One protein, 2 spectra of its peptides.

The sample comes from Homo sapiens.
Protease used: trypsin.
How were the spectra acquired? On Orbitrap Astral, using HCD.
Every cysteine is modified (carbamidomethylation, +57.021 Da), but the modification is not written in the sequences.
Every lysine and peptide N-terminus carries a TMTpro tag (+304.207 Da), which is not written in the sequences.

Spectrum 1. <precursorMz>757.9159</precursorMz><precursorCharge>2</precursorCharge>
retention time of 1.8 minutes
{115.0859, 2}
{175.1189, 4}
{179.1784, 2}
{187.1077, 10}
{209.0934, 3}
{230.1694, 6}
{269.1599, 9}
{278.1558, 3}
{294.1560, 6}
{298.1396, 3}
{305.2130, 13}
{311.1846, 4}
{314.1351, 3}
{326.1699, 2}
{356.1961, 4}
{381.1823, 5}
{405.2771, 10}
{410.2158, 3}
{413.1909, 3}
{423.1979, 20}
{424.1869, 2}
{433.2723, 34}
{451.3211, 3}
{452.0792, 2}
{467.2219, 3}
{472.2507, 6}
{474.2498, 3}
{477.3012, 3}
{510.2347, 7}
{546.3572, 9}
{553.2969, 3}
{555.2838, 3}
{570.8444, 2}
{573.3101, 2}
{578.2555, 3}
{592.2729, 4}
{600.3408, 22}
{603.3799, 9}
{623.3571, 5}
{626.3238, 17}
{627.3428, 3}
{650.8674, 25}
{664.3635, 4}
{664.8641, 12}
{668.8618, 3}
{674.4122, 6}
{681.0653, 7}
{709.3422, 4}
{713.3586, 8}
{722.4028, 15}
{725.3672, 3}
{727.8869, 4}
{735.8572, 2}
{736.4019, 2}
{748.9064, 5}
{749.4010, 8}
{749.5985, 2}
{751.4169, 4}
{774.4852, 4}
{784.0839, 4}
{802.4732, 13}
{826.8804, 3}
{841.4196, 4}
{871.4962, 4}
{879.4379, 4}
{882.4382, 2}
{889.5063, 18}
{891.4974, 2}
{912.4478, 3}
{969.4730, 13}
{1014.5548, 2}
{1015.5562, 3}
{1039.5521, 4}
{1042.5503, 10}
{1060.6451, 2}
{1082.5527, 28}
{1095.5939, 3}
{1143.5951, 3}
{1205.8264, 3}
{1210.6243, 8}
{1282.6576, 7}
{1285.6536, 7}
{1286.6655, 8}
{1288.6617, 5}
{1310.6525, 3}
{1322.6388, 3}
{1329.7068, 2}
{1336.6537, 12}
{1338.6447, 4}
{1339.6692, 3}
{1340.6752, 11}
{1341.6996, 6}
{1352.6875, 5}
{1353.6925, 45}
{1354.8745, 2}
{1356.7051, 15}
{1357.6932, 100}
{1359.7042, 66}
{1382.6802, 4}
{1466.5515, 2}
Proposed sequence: QLGAQSPGREPA, probability 0.99
Fragment annotation: 187.1077 = y2, 298.1396 = y3-H2O, 305.2130 = cleaved tag, 311.1846 = int. PGR, 405.2771 = a1, 433.2723 = b1, 472.2507 = y4, 546.3572 = b2, 600.3408 = b9++, 603.3799 = b3, 626.3238 = y6, 664.8641 = b10++, 674.4122 = b4, 713.3586 = y7, 748.9064 = prec-H2O++, 749.4010 = prec-NH3++, 802.4732 = b5, 841.4196 = y8, 871.4962 = b6-H2O, 889.5063 = b6, 912.4478 = y9, 969.4730 = y10, 1082.5527 = y11

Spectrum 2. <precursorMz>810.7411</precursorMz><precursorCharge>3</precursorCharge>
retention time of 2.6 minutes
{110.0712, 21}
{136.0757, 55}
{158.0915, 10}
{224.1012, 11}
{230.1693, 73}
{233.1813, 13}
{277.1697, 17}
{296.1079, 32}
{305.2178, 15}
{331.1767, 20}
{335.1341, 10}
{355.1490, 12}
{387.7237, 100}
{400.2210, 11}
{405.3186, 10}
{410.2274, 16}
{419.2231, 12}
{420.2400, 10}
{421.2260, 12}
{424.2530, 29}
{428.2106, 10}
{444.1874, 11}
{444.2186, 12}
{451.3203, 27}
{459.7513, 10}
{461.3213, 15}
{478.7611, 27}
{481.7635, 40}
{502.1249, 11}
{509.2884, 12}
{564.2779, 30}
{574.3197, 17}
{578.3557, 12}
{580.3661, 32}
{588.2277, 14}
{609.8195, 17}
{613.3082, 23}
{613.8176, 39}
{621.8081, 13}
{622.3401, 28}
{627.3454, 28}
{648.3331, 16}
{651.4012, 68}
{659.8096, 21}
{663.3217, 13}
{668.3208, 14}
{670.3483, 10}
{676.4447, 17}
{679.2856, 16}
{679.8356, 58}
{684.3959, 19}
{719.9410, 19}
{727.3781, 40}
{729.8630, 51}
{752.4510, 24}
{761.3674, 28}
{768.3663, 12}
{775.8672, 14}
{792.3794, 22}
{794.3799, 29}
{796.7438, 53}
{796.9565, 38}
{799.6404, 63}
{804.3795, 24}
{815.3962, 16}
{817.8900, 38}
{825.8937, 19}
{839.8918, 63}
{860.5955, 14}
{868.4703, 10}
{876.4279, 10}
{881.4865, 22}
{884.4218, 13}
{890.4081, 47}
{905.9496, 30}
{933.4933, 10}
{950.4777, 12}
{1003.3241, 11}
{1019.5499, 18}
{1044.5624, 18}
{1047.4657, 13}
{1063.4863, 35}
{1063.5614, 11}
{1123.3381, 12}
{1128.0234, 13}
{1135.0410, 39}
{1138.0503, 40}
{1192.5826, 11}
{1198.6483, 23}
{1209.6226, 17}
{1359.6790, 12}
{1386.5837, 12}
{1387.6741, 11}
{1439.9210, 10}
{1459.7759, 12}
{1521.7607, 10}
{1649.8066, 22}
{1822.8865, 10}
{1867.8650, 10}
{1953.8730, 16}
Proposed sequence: RTPDTSTYCYETAEK, probability 0.99
Fragment annotation: 136.0757 = immonium Y, 387.7237 = b4++, 451.3203 = y1, 461.3213 = b1, 481.7635 = b6++, 580.3661 = y2, 613.8176 = b8++, 651.4012 = y3, 752.4510 = y4, 839.8918 = b11++, 881.4865 = y5, 890.4081 = b12++, 1044.5624 = y6, 1063.5614 = b7, 1209.6226 = b8-NH3

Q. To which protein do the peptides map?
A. Microtubule-associated protein 1B (MAP1B, P46821).